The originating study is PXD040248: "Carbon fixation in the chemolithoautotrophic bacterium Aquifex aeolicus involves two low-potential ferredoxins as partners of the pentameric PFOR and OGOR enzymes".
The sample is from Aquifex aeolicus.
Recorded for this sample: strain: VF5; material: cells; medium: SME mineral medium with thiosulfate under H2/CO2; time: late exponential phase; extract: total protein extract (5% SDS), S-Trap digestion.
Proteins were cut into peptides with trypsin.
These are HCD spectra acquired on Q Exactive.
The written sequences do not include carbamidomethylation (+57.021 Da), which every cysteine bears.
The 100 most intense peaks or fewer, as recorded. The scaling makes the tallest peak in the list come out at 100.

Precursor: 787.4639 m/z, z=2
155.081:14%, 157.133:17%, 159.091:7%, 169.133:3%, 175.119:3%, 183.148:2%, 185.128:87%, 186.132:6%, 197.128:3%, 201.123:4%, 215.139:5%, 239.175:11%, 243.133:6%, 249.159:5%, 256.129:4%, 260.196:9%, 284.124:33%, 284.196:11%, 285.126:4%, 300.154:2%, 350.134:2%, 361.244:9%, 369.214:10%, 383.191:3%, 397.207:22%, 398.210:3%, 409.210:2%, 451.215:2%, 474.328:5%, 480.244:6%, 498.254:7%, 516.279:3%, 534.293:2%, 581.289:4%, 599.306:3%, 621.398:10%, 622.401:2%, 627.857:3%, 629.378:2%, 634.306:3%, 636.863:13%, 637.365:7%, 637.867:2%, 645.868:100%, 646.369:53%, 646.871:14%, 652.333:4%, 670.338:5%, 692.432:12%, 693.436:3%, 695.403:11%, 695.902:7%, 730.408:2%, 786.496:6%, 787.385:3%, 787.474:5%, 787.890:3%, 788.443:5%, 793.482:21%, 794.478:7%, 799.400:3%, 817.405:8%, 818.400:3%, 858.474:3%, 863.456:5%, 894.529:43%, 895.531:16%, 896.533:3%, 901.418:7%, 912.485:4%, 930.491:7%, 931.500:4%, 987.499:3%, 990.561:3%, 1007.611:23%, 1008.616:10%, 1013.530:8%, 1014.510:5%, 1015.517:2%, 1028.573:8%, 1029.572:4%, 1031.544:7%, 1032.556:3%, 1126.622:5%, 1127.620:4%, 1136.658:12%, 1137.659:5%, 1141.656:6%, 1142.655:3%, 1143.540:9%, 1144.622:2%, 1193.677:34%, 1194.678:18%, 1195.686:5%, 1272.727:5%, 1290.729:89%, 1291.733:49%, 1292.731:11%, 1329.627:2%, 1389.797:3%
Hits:
1. IAVPGELTTAFLTLK (confidence 99%)
Formula: C74H124N16O21 | Monoisotopic mass: 1572.9127 Da | Explained intensity: 79% | Cleavages seen: 12 of 14 | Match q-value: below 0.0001 | Organism: Aquifex aeolicus | Neutral mass: 1572.913 Da | Residues the ladder does not order: I1-A2, L14-K15
Explained peaks: y12(2+) 645.868; y12 1290.729; b2 185.128; y12(2+) M+1 646.369; y12 M+1 1291.733; y8 894.529; y11 1193.677; int(PGE) 284.124; y9 1007.611; int(PGEL) 397.207; y7 793.482; y11 M+1 1194.678; a2 157.133; y8 M+1 895.531; int(PG) 155.081; y12(2+) M+2 646.871; y12-H2O(2+) 636.863; y6 692.432; y10 1136.658; y12 M+2 1292.731; b3 284.196; y13(2+) 695.403; y9 M+1 1008.616; y5 621.398; y3 361.244; y2 260.196; y7 M+1 794.478; int(PGELT) 498.254; y13(2+) M+1 695.902; y12-H2O(2+) M+1 637.365; int(EL) 243.133; b2 M+1 186.132; y10 M+1 1137.659; int(LT) 215.139; y11 M+2 1195.686; y4 474.328; y12-H2O 1272.727; int(PGE) M+1 285.126; y6 M+1 693.436; int(VP) 197.128; y8 M+2 896.533; int(PGEL) M+1 398.210; y13 1389.797; int(VPGE) 383.191; int(PGELTT) 599.306; int(VP-CO) 169.133; int(GEL) 300.154; y5 M+1 622.401; y12-H2O(2+) M+2 637.867